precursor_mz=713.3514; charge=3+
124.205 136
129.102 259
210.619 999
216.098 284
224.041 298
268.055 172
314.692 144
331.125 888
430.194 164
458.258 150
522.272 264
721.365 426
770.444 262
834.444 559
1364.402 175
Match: TNDVAGDGTTTATVLAQAM(+31.99)IR
Confidence: unlikely
Neutral mass: 2137.032 Da
Peak assignments: b(2) (216.098), b(3) (331.125), b(4) (430.194), y(4) (522.272), y(6) (721.365), y(7) (834.444)

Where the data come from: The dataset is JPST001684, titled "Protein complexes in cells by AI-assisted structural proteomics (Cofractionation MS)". Sample origin: Bacillus subtilis subsp. subtilis str. 168. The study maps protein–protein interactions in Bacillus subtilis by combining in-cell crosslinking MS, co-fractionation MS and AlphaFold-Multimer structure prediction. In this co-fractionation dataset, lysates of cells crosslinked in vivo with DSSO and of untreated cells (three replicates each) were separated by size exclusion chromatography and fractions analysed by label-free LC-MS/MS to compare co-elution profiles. Sample details: strain: 168. Proteins were subjected to digestion with trypsin. Acquisition instrument: Q Exactive.